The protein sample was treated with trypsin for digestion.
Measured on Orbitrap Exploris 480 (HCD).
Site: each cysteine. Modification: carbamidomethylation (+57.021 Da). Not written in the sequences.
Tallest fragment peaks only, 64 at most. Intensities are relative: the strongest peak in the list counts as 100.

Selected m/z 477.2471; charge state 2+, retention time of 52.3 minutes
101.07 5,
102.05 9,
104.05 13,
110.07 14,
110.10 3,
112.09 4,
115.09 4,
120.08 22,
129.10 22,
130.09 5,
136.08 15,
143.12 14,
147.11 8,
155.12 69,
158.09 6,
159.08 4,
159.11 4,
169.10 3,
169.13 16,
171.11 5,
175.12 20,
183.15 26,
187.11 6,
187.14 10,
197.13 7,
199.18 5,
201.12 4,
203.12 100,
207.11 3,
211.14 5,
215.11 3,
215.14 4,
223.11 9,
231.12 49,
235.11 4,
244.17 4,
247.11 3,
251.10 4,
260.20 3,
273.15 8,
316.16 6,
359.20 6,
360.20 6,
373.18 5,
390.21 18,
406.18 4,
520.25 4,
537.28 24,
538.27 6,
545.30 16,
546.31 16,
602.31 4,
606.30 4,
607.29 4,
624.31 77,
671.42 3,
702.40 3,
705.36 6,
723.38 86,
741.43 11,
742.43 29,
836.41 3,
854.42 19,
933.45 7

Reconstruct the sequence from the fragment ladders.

Precursor at m/z 477.2471 and 2+, hence neutral mass 952.480 Da.

Series: y; read from: C-terminus; start: water plus a proton (19.018):
y1 175.12: +156.10 = R
y ion 390.21: +215.09 = tentatively N + T, or Q + S, order unknown
y ion 537.28: +147.07 = F
y ion 624.31: +87.03 = S
y ion 723.38: +99.07 = V
y ion 854.42: +131.04 = M
Spacing between the final y ion and MH+: 99.07 = V

Combined: VMVSF[gap 215.09]R. These steps give only the mass of each gap.

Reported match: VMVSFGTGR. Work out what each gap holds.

- GTG: calculated 215.091, observed 215.09
Whole peptide: calculated 952.480 Da, measured 952.480.

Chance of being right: 0.99
Peak annotations:
175.12,y1
390.21,y4
537.28,y5
624.31,y6
723.38,y7
854.42,y8
231.12,b2
158.09,y1-NH3
215.11,y2-NH3
316.16,y3-NH3
373.18,y4-NH3
520.25,y5-NH3
606.30,y6-H2O
607.29,y6-NH3
705.36,y7-H2O
836.41,y8-H2O
203.12,a2
159.08,internal GT
159.11,internal VS-CO
169.10,internal VS-H2O
187.11,internal VS
207.11,internal SF-CO
235.11,internal SF
104.05,imm M
112.09,imm R-NH3
120.08,imm F